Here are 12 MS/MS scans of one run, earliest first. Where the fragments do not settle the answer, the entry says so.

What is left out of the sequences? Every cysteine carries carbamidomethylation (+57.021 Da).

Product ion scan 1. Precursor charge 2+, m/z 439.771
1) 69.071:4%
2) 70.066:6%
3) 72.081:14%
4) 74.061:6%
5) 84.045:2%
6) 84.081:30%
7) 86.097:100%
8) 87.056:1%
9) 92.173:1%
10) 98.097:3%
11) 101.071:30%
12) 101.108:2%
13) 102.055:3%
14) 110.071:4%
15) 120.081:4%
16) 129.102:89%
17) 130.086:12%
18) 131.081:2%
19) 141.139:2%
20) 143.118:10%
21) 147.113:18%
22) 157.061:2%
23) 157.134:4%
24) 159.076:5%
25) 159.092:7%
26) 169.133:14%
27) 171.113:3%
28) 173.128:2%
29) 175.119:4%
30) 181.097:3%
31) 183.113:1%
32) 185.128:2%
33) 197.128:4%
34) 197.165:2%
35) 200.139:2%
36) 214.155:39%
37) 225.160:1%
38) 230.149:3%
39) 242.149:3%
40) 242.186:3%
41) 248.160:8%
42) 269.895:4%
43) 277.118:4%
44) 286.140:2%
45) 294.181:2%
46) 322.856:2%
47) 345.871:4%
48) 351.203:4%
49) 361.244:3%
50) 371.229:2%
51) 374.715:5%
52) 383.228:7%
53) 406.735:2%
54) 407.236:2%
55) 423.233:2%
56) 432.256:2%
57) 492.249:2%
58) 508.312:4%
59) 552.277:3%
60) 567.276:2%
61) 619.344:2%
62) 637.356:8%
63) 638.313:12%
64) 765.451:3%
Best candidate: IKEFLTK (prob. 0.99)
Mods: none | Bond coverage: 6 of 6 | Protein match: Translation initiation factor SUI1 (VSAL_II0636, B6ERQ6)
What each peak is:
| m/z | ion |
|---|---|
| 86.097 | Imm-L/I |
| 129.102 | y1-H2O |
| 84.081 | Imm-K-NH3 |
| 147.113 | y1 |
| 130.086 | y1-NH3 |
| 637.356 | y5 |
| 248.160 | y2 |
| 383.228 | y6++ |
| 74.061 | Imm-T |
| 374.715 | y6-NH3++ |
| 120.081 | Imm-F |
| 508.312 | y4 |
| 765.451 | y6 |
| 361.244 | y3 |
| 230.149 | y2-H2O |
| 242.186 | b2 |
| 102.055 | Imm-E |
| 101.108 | Imm-K |
| 619.344 | y5-H2O |
| 84.045 | Imm-E-H2O |
| 371.229 | b3 |
| 225.160 | b2-NH3 |

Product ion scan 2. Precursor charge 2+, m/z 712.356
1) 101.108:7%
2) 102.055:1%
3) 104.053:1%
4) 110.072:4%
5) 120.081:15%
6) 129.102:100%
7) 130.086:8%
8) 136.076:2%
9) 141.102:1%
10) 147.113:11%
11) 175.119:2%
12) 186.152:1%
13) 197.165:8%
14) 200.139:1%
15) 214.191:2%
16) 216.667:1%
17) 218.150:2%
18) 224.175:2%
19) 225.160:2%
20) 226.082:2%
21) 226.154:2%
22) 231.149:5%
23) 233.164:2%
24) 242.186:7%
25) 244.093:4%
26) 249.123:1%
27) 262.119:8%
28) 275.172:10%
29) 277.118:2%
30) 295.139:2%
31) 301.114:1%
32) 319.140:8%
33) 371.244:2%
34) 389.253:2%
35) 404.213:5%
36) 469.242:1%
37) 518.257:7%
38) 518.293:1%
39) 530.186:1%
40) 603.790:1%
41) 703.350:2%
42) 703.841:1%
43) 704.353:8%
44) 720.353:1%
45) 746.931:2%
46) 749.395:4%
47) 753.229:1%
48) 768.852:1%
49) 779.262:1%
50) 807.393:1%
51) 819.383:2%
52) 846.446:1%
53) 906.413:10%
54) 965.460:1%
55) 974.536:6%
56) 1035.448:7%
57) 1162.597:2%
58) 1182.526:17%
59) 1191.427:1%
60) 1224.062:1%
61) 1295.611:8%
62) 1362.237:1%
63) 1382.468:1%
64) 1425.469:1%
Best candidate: KLFESDSVNEGAK (prob. 0.99)
Mods: none | Bond coverage: 12 of 12 | Protein match: Short chain dehydrogenase (VSAL_p840_70, B6ET41)
What each peak is:
| m/z | ion |
|---|---|
| 129.102 | y1-H2O |
| 1182.526 | y11 |
| 120.081 | Imm-F |
| 147.113 | y1 |
| 275.172 | y3 |
| 906.413 | y9 |
| 1295.611 | y12 |
| 130.086 | y1-NH3 |
| 704.353 | y7 |
| 518.257 | y5 |
| 1035.448 | y10 |
| 101.108 | a1 |
| 242.186 | b2 |
| 404.213 | y4 |
| 244.093 | internal-NE |
| 218.150 | y2 |
| 277.118 | internal-FE |
| 371.244 | b3-H2O |
| 226.082 | internal-NE-H2O |
| 224.175 | b2-H2O |
| 819.383 | y8 |
| 703.350 | precursor-H2O++ |
| 389.253 | b3 |
| 225.160 | b2-NH3 |
| 214.191 | a2 |
| 200.139 | y2-H2O |
| 301.114 | internal-NEG |
| 720.353 | b6 |
| 102.055 | Imm-E |
| 807.393 | b7 |
| 518.293 | b4 |
| 703.841 | precursor-NH3++ |
| 603.790 | b11++ |
| 249.123 | internal-FE-CO |

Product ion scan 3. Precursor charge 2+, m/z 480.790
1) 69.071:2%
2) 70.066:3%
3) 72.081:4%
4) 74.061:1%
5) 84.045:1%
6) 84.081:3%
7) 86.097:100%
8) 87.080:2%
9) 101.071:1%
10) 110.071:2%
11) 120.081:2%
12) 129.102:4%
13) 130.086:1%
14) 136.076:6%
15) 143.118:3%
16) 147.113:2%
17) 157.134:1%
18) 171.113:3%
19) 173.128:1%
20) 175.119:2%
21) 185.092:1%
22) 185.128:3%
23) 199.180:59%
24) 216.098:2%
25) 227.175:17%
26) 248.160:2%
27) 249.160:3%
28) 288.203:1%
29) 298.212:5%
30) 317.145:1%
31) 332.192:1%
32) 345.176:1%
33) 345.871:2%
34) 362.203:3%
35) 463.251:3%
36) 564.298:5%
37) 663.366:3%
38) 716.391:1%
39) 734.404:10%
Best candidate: IIAVTTNTK (prob. 0.99)
Mods: none | Bond coverage: 7 of 8 | Protein match: Pyruvate kinase (pykF, B6EM22)
What each peak is:
| m/z | ion |
|---|---|
| 86.097 | Imm-L/I |
| 199.180 | a2 |
| 227.175 | b2 |
| 734.404 | y7 |
| 564.298 | y5 |
| 298.212 | b3 |
| 72.081 | Imm-V |
| 129.102 | y1-H2O |
| 84.081 | Imm-K-NH3 |
| 143.118 | internal-AV-CO |
| 171.113 | internal-AV |
| 185.128 | internal-IA |
| 362.203 | y3 |
| 463.251 | y4 |
| 663.366 | y6 |
| 147.113 | y1 |
| 248.160 | y2 |
| 216.098 | internal-TN |
| 317.145 | internal-TTN |
| 345.176 | y3-NH3 |
| 716.391 | y7-H2O |
| 157.134 | internal-IA-CO |
| 74.061 | Imm-T |
| 130.086 | y1-NH3 |

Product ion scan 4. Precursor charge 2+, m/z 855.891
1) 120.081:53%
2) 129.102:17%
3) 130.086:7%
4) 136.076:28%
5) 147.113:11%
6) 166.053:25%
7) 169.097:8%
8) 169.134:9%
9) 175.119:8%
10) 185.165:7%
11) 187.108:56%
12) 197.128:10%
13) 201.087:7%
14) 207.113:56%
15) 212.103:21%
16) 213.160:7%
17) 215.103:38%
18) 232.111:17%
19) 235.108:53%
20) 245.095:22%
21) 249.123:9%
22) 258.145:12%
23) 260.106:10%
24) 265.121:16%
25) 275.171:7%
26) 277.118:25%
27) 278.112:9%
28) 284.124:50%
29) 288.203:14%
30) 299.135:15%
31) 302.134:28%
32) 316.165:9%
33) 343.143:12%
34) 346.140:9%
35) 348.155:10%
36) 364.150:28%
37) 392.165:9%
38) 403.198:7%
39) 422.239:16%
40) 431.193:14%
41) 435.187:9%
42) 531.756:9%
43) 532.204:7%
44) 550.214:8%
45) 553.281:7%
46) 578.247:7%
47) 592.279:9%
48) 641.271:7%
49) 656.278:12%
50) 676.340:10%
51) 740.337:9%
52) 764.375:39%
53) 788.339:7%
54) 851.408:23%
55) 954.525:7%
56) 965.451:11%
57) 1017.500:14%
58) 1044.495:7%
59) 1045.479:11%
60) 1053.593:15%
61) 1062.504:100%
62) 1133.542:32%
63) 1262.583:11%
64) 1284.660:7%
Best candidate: DVSFEAPNSPNMFQK (prob. 0.99)
Mods: none | Bond coverage: 12 of 14 | Protein match: Protein-export protein SecB (secB, B6EN68)
What each peak is:
| m/z | ion |
|---|---|
| 1062.504 | y9 |
| 187.108 | a2 |
| 207.113 | internal-SF-CO |
| 235.108 | internal-SF |
| 120.081 | Imm-F |
| 284.124 | b3-H2O |
| 764.375 | y6 |
| 215.103 | b2 |
| 1133.542 | y10 |
| 364.150 | internal-SFE |
| 302.134 | b3 |
| 277.118 | internal-FE |
| 851.408 | y7 |
| 212.103 | internal-PN |
| 129.102 | y1-H2O |
| 422.239 | y3 |
| 299.135 | internal-PNS |
| 431.193 | b4-H2O |
| 343.143 | internal-PNM |
| 258.145 | y2-NH3 |
| 1045.479 | y9-NH3 |
| 147.113 | y1 |
| 1262.583 | y11 |
| 965.451 | y8 |
| 348.155 | internal-FEA |
| 740.337 | y13-NH3++ |
| 531.756 | y9++ |
| 346.140 | internal-SFE-H2O |
| 435.187 | internal-SFEA |
| 249.123 | internal-FE-CO |
| 169.097 | internal-AP |
| 275.171 | y2 |
| 130.086 | y1-NH3 |
| 578.247 | b5 |
| 553.281 | y4 |
| 1044.495 | y9-H2O |
| 641.271 | internal-PNSPNM |
| 201.087 | internal-EA |

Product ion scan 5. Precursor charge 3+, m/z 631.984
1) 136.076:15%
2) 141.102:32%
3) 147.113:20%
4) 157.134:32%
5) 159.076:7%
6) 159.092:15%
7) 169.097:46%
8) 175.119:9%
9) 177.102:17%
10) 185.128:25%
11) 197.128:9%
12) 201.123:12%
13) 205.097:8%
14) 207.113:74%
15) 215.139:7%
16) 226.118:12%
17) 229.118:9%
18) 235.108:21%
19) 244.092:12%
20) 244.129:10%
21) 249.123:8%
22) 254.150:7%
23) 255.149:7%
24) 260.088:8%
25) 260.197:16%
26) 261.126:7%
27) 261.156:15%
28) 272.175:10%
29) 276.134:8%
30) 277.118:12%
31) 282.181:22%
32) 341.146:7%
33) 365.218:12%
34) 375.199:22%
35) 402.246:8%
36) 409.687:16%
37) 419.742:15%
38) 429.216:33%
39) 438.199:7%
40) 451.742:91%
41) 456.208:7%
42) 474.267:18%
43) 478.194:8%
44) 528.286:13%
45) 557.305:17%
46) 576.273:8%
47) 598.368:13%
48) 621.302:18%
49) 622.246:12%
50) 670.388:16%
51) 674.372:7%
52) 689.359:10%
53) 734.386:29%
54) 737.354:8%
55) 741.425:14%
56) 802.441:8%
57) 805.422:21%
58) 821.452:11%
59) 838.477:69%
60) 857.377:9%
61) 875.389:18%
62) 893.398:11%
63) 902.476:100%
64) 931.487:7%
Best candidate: SFQDSGLTGVPALM(ox)VNNK (prob. 0.99)
Mods: oxidation on M14 | Bond coverage: 12 of 17 | Protein match: Thiol:disulfide interchange protein (dsbA, B6ENZ4)
What each peak is:
| m/z | ion |
|---|---|
| 902.476 | y8 |
| 451.742 | y8++ |
| 207.113 | a2 |
| 838.477 | y8-CH4SO |
| 169.097 | internal-PA |
| 429.216 | internal-PALM(ox) |
| 141.102 | internal-PA-CO |
| 157.134 | internal-AL-CO |
| 734.386 | y6 |
| 185.128 | internal-AL |
| 375.199 | y3 |
| 282.181 | internal-PAL |
| 805.422 | y7 |
| 235.108 | b2 |
| 147.113 | y1 |
| 621.302 | y5 |
| 474.267 | y4 |
| 875.389 | b9-H2O |
| 557.305 | y5-CH4SO |
| 670.388 | y6-CH4SO |
| 419.742 | y8-CH4SO++ |
| 261.156 | y2 |
| 741.425 | y7-CH4SO |
| 528.286 | internal-PALM(ox)V |
| 622.246 | b6 |
| 244.092 | internal-QD |
| 893.398 | b9 |
| 244.129 | y2-NH3 |
| 197.128 | internal-VP |
| 276.134 | internal-FQ |
| 478.194 | b4 |
| 260.088 | internal-DSG |
| 215.139 | internal-LT |
| 261.126 | internal-LM(ox) |
| 159.076 | internal-TG |
| 254.150 | internal-GVP |

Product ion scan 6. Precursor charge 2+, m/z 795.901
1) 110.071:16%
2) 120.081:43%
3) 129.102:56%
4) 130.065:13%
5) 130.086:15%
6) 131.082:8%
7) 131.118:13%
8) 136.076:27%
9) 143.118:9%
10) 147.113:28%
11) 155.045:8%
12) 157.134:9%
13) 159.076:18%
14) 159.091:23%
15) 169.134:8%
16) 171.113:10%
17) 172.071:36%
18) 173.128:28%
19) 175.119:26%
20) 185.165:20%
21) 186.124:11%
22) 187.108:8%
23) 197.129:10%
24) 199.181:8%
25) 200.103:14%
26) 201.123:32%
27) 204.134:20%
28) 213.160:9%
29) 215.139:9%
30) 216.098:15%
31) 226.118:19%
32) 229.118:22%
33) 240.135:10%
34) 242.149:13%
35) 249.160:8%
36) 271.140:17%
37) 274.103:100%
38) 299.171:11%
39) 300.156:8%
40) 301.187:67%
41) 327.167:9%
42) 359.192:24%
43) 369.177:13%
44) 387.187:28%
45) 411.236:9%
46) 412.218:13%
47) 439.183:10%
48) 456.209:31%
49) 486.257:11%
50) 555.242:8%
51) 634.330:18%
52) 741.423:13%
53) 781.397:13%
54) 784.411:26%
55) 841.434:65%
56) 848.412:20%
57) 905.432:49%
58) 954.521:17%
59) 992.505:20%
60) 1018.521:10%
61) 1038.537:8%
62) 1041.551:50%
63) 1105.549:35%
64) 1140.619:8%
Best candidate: SADLVSIGPM(ox)LQGMR (prob. 0.60); else SADLVSIGPMLQGM(ox)R (prob. 0.40)
Too few site-determining ions to place the modification firmly.
Protein match: Phosphate acetyltransferase (pta, B6EI60)
What each peak is, assuming the first:
| m/z | ion |
|---|---|
| 274.103 | b3 |
| 841.434 | y8-CH4SO |
| 1041.551 | y10-CH4SO |
| 905.432 | y8 |
| 1105.549 | y10 |
| 387.187 | b4 |
| 784.411 | y7-CH4SO |
| 175.119 | y1 |
| 359.192 | a4 |
| 848.412 | y7 |
| 159.076 | b2 |
| 954.521 | y9-CH4SO |
| 369.177 | b4-H2O |
| 299.171 | internal-LQG |
| 486.257 | b5 |
| 1018.521 | y9 |
| 300.156 | internal-ADL |
| 1140.619 | y11-CH4SO |
| 131.082 | a2 |

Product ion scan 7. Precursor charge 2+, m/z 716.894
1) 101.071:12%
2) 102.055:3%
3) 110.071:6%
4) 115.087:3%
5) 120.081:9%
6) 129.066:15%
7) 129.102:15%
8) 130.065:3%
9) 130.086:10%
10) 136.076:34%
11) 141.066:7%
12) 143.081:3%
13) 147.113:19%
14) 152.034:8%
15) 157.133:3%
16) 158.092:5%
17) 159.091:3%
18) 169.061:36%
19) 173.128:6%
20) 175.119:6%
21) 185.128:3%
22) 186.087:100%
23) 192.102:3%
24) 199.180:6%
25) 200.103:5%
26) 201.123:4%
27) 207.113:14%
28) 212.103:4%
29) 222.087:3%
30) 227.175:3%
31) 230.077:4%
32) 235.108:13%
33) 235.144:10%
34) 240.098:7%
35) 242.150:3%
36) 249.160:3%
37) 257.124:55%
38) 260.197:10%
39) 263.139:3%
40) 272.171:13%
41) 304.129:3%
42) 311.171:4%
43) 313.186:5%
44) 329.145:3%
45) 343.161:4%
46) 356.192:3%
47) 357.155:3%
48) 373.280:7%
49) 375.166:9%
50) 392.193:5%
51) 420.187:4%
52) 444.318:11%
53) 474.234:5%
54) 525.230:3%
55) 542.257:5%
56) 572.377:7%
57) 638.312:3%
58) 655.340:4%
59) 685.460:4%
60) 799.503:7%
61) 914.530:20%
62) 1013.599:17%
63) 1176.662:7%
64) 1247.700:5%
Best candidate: GQAYVDNLQALIK (prob. 0.99)
Mods: none | Bond coverage: 11 of 12 | Protein match: Exported amidase (VSAL_I1243, B6EJY1)
What each peak is:
| m/z | ion |
|---|---|
| 186.087 | b2 |
| 257.124 | b3 |
| 169.061 | b2-NH3 |
| 136.076 | Imm-Y |
| 914.530 | y8 |
| 147.113 | y1 |
| 1013.599 | y9 |
| 129.102 | y1-H2O |
| 207.113 | internal-AY-CO |
| 235.108 | internal-AY |
| 101.071 | Imm-Q |
| 444.318 | y4 |
| 260.197 | y2 |
| 130.086 | y1-NH3 |
| 235.144 | internal-YV-CO |
| 240.098 | b3-NH3 |
| 799.503 | y7 |
| 1176.662 | y10 |
| 373.280 | y3 |
| 572.377 | y5 |
| 199.180 | internal-LI-CO |
| 158.092 | a2 |
| 392.193 | a4 |
| 1247.700 | y11 |
| 313.186 | internal-LQA |
| 200.103 | internal-QA |
| 420.187 | b4 |
| 230.077 | internal-DN |
| 685.460 | y6 |
| 343.161 | internal-DNL |
| 356.192 | internal-NLQ |
| 227.175 | internal-LI |
| 157.133 | internal-AL-CO |
| 242.150 | internal-LQ |
| 185.128 | internal-AL |
| 263.139 | internal-YV |
| 329.145 | internal-VDN |

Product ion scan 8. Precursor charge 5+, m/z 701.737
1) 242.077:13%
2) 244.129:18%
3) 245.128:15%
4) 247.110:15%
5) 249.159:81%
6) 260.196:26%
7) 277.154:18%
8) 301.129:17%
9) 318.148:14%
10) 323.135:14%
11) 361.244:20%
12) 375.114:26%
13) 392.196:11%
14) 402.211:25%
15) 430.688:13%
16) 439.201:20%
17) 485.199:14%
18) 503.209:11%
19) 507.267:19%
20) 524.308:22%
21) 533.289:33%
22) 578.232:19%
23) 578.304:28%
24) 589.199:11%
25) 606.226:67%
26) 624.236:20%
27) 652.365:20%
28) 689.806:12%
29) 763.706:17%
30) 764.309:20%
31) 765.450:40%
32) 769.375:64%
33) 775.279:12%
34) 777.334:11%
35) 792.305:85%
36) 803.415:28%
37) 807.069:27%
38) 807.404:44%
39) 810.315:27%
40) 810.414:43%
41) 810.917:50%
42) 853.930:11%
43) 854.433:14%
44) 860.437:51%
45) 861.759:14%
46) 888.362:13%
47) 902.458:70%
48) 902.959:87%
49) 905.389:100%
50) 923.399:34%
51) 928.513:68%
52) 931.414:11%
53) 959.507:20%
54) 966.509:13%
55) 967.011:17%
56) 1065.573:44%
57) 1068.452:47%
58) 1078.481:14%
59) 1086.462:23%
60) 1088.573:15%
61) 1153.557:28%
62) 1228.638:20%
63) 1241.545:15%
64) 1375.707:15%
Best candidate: ENNEHWIYIGSDDKPSPFFYHYIQYTLK (prob. 0.99)
Mods: none | Bond coverage: 18 of 27 | Protein match: Exported protein, putative phage protein (VSAL_I1922, B6EGM7)
What each peak is:
| m/z | ion |
|---|---|
| 905.389 | b7-H2O |
| 902.959 | y14++ M+1 |
| 792.305 | b6-H2O |
| 249.159 | internal-IY-CO |
| 902.458 | y14++ |
| 928.513 | y7 |
| 606.226 | b5-H2O |
| 769.375 | y19+++ |
| 810.917 | y12++ M+1 |
| 1068.452 | b8-H2O |
| 1065.573 | y8 |
| 807.404 | y20+++ M+1 |
| 810.414 | y12++ |
| 765.450 | y6 |
| 923.399 | b7 |
| 533.289 | y8++ |
| 1153.557 | y19++ |
| 807.069 | y20+++ |
| 810.315 | b6 |
| 260.196 | y2 |
| 375.114 | internal-GSDD |
| 1086.462 | b8 |
| 524.308 | y4 |
| 1228.638 | y9 |
| 361.244 | y3 |
| 624.236 | b5 |
| 652.365 | y5 |
| 244.129 | internal-DK |
| 277.154 | internal-IY |
| 301.129 | internal-YH |
| 967.011 | y15++ M+1 |
| 1375.707 | y10 |
| 245.128 | internal-PF |
| 854.433 | y13++ M+1 |
| 966.509 | y15++ |
| 853.930 | y13++ |
| 392.196 | internal-PFF |

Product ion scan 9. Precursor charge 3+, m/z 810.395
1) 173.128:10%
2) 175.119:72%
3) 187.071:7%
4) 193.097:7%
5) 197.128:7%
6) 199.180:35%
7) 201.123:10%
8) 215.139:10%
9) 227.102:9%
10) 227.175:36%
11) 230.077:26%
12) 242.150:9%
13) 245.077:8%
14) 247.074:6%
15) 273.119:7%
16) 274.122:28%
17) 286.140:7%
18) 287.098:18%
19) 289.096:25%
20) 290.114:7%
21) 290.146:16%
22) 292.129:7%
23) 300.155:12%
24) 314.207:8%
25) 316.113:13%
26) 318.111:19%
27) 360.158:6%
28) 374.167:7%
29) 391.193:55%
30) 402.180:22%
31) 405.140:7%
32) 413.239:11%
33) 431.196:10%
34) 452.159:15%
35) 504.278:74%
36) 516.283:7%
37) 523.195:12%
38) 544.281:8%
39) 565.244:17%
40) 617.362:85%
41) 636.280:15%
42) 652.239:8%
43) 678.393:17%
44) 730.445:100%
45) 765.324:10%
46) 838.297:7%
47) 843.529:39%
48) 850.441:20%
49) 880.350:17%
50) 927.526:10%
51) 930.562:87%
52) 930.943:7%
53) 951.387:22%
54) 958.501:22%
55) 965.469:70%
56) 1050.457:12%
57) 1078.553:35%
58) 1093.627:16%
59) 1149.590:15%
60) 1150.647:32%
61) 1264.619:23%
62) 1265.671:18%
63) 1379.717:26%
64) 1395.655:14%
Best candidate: ICQYAEDAVNDGYSIILLTDR (prob. 0.99)
Mods: only the fixed ones | Bond coverage: 19 of 20 | Protein match: Glutamate synthase [NADPH] large chain (gltB, B6EKZ4)
What each peak is:
| m/z | ion |
|---|---|
| 730.445 | y6 |
| 930.562 | y8 |
| 617.362 | y5 |
| 504.278 | y4 |
| 175.119 | y1 |
| 391.193 | y3 |
| 843.529 | y7 |
| 227.175 | internal-II |
| 199.180 | internal-II-CO |
| 1150.647 | y10 |
| 274.122 | b2 |
| 1379.717 | y12 |
| 230.077 | internal-ND |
| 289.096 | internal-CQ |
| 402.180 | b3 |
| 951.387 | b8 |
| 287.098 | internal-NDG |
| 1265.671 | y11 |
| 565.244 | b4 |
| 880.350 | b7 |
| 1093.627 | y9 |
| 290.146 | y2 |
| 636.280 | b5 |
| 452.159 | internal-CQY |
| 316.113 | internal-AED |
| 523.195 | internal-CQYA |
| 1050.457 | b9 |
| 173.128 | internal-SI-CO |
| 765.324 | b6 |
| 201.123 | internal-SI |
| 215.139 | internal-LT |
| 314.207 | internal-SII |
| 245.077 | internal-ED |
| 374.167 | y3-NH3 |
| 197.128 | internal-LT-H2O |
| 292.129 | internal-QY |
| 187.071 | internal-DA |
| 273.119 | y2-NH3 |
| 286.140 | internal-DAV |

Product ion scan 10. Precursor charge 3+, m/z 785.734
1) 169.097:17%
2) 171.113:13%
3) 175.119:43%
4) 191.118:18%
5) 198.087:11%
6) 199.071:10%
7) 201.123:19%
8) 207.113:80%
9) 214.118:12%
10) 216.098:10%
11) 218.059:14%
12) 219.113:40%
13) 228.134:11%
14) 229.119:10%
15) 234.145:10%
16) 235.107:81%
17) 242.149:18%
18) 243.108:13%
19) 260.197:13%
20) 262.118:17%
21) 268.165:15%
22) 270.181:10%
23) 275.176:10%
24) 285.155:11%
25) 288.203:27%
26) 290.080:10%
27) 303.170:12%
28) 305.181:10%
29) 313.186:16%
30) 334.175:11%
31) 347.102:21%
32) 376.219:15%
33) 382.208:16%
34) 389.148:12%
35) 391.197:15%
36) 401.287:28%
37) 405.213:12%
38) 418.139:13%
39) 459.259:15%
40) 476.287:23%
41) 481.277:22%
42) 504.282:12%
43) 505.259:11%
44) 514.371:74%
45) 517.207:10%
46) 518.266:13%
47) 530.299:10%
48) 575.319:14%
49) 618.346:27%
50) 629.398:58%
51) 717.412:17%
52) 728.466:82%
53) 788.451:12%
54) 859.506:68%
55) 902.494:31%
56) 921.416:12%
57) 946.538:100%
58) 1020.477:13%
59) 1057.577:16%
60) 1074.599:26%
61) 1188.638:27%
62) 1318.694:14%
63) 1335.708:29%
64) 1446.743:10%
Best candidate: AYVGLAGCEVFNQSMVDLLLR (prob. 0.99)
Mods: only the fixed ones | Bond coverage: 17 of 20 | Protein match: Amino acid biosynthesis aminotransferase (VSAL_II0789, B6ES58)
What each peak is:
| m/z | ion |
|---|---|
| 946.538 | y8 |
| 728.466 | y6 |
| 235.107 | b2 |
| 207.113 | a2 |
| 514.371 | y4 |
| 859.506 | y7 |
| 629.398 | y5 |
| 175.119 | y1 |
| 1335.708 | y11 |
| 401.287 | y3 |
| 288.203 | y2 |
| 1188.638 | y10 |
| 1074.599 | y9 |
| 476.287 | a5 |
| 347.102 | internal-GCE |
| 201.123 | internal-EV-CO |
| 242.149 | internal-GLA |
| 262.118 | internal-FN |
| 1057.577 | y9-NH3 |
| 391.197 | b4 |
| 218.059 | internal-GC |
| 575.319 | b6 |
| 171.113 | internal-GL |
| 1020.477 | b10 |
| 243.108 | internal-NQ |
| 418.139 | internal-AGCE |
| 389.148 | internal-CEV |
| 504.282 | b5 |
| 921.416 | b9 |
| 198.087 | internal-QS-H2O |
| 334.175 | b3 |
| 270.181 | internal-VGL |
| 216.098 | internal-QS |
| 290.080 | internal-CE |
| 229.119 | internal-EV |

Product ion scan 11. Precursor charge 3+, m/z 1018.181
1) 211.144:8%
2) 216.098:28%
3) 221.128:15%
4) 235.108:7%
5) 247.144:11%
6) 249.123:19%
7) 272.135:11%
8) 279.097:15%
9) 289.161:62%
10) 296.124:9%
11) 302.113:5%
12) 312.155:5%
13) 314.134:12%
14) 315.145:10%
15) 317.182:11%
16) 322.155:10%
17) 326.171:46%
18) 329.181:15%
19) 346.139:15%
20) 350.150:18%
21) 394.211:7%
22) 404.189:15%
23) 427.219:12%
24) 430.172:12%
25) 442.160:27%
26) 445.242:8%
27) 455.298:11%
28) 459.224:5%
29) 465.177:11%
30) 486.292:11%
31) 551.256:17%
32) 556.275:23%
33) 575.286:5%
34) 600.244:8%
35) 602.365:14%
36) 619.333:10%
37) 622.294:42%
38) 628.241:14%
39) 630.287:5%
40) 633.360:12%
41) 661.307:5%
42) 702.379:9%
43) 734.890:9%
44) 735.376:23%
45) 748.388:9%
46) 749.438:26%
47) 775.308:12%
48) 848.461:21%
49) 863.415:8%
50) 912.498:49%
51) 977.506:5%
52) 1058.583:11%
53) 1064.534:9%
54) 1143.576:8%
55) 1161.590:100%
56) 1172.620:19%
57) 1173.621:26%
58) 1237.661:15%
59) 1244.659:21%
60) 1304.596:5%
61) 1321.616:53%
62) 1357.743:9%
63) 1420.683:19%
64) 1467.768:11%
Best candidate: M(ox)QHLDEIIANATAEIEQAGSLVALDEVR (prob. 0.60); else another sequence or form (prob. 0.40)
What each peak is:
| m/z | ion |
|---|---|
| 1058.583 | y10 |
| 702.379 | y6 |
Likely interfering peptide: YDYWFTSLDWQSQIAN, 2+, precursor 1018.96. Ions: b2 279.097, y3 317.182, b3 442.160, y4 445.242, b4 628.241, b5 775.308

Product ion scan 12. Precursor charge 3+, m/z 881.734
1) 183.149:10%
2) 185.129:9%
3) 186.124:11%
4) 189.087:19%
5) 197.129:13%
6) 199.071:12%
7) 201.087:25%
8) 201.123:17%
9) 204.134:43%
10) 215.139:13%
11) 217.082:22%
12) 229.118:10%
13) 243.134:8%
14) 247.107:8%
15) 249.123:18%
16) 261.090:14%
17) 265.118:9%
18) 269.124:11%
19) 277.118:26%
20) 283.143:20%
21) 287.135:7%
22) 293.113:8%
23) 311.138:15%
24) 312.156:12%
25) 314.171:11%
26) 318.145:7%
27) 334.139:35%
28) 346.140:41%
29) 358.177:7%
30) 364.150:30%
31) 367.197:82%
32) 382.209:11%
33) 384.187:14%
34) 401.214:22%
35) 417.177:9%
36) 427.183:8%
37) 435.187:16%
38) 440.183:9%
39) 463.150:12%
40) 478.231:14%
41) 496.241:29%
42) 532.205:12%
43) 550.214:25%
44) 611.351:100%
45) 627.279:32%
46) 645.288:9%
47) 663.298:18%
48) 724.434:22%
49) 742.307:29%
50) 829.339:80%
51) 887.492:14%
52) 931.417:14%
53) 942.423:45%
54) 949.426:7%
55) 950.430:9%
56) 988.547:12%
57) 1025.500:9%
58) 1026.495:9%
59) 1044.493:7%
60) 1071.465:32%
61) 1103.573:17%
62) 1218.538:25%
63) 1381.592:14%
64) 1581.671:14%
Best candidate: DTFADIGQTLAEYFEISDMEYGK (prob. 0.99)
Mods: none | Bond coverage: 17 of 22 | Protein match: Phosphopentomutase (deoB, B6ENG5)
What each peak is:
| m/z | ion |
|---|---|
| 367.197 | y3 |
| 829.339 | y7 |
| 942.423 | y8 |
| 204.134 | y2 |
| 346.140 | b3-H2O |
| 334.139 | internal-FAD |
| 1071.465 | y9 |
| 627.279 | y5 |
| 364.150 | b3 |
| 742.307 | y6 |
| 496.241 | y4 |
| 277.118 | internal-FE |
| 201.087 | internal-AE |
| 550.214 | b5 |
| 1218.538 | y10 |
| 217.082 | b2 |
| 283.143 | internal-YF-CO |
| 189.087 | a2 |
| 663.298 | b6 |
| 249.123 | internal-TF |
| 201.123 | internal-IS |
| 435.187 | b4 |
| 311.138 | internal-YF |
| 1381.592 | y11 |
| 1581.671 | y13 |
| 261.090 | internal-ME |
| 931.417 | b9-H2O |
| 478.231 | y4-H2O |
| 215.139 | internal-TL |
| 197.129 | internal-TL-H2O |
| 532.205 | b5-H2O |
| 463.150 | internal-SDME |
| 199.071 | b2-H2O |
| 314.171 | internal-LAE |
| 186.124 | y2-H2O |
| 269.124 | internal-GQT-H2O |
| 229.118 | internal-DI |
| 440.183 | internal-EYF |
| 185.129 | internal-LA |
| 265.118 | internal-EY-CO |
| 645.288 | b6-H2O |
| 417.177 | b4-H2O |
| 293.113 | internal-EY |
| 243.134 | internal-EI |
| 287.135 | internal-GQT |
| 949.426 | b9 |
| 1044.493 | b10-H2O |

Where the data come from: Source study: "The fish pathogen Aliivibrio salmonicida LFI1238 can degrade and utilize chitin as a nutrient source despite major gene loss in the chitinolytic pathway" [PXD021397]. Sample organism: Aliivibrio salmonicida LFI1238. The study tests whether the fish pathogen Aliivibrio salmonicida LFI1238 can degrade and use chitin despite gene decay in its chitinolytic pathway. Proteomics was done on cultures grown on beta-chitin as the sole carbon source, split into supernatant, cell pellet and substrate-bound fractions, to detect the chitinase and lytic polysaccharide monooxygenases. Recorded for this sample: strain: LFI1238; medium: minimal medium with 1% beta-chitin as sole carbon source; time: mid-exponential phase. The protease here was trypsin. Fragmentation: HCD; instrument: Q Exactive.